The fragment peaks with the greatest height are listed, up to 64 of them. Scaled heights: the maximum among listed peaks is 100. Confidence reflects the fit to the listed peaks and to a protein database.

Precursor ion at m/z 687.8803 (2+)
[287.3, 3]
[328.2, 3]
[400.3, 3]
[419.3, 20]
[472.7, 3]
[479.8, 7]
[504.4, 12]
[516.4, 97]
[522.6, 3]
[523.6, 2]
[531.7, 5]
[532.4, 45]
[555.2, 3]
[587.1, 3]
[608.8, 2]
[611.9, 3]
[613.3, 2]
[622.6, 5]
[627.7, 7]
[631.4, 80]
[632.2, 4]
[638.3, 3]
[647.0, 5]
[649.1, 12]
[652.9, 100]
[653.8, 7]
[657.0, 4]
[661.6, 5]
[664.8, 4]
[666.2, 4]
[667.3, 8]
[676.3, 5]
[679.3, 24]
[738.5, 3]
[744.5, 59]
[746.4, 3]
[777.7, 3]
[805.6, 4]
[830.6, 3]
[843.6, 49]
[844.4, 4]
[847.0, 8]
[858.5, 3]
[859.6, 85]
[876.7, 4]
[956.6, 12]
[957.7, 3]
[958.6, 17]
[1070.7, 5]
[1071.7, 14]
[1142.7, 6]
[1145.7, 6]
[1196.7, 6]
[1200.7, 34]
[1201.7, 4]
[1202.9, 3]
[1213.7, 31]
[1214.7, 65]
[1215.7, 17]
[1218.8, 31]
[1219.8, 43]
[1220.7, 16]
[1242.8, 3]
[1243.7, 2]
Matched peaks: 400.3 = y3-NH3, 419.3 = b1, 504.4 = a2, 516.4 = y4, 532.4 = b2, 631.4 = y5, 632.2 = y5 13C, 679.3 = p-H2O²⁺, 744.5 = b4, 746.4 = y6, 843.6 = y7, 844.4 = y7 13C, 859.6 = b5, 956.6 = y8, 957.7 = y8 13C, 958.6 = b6, 1071.7 = b7, 1200.7 = b8, 1201.7 = b8 13C
Best candidate: (+304.21)-NIPDDVLER (99%)
PTMs: a TMTpro tag on the N-terminus
Calculated mass: 1373.7475 Da
Precursor mass error: -1.1 ppm
Matched intensity: 55%
Cleavages seen: 8 of 8
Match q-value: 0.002
Measured neutral mass: 1373.746 Da

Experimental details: The sample originates from Streptomyces venezuelae. Conditions of this sample: strain: NRRL B-65442; material: mycelium from agar colonies; time: 5 days; mixed channels: wild type and mtrA deletion, each on MYM agar and R2YE agar; genome: NZ_CP018074.1. Proteins were proteolysed with trypsin. Instrument: Orbitrap Eclipse; fragmentation: CID. Expect fragment mass errors of up to 0.5 m/z.